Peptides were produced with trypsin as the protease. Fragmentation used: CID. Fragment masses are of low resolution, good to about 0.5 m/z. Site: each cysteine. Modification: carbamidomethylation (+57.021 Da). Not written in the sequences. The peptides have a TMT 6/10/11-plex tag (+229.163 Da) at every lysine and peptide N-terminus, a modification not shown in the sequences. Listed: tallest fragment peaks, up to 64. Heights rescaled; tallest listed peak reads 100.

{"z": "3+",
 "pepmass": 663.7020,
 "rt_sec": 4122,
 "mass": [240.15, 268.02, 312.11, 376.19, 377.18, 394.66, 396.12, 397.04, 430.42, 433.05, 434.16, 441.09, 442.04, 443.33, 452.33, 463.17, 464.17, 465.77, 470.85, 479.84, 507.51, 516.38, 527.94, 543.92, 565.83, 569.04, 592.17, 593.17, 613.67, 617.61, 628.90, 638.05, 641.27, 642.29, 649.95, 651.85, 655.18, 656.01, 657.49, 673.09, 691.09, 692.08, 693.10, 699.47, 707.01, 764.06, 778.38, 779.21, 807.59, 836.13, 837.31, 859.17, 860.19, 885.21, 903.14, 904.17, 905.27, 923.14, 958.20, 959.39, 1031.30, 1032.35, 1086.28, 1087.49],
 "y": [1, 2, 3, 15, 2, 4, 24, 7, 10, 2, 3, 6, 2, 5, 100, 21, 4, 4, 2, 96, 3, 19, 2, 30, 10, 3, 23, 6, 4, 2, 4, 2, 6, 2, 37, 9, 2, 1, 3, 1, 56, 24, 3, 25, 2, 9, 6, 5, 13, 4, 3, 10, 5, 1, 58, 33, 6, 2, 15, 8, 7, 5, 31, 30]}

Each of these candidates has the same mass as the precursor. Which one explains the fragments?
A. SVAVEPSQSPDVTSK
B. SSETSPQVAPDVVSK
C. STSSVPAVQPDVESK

Best fit: C

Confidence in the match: confident, 99%
Peak annotations:
y6++	452.33
b8++	479.84
y6+	903.14
y4+ or b5+	691.09
y10++ or b11++	649.95
y6+ isotope	904.17
b9+	1086.28
b9++	543.92
y11++ or b12++	699.47
y2+	463.17
y7++	516.38
y1+	376.19
b8+	958.20
b14++	807.59
b7+	859.17
b7++	430.42
y8++	565.83
b13++	764.06
b8+ isotope	959.39
y7+	1031.30
b7+ isotope	860.19
y7+ isotope	1032.35
y2+ isotope	464.17
y1+ isotope	377.18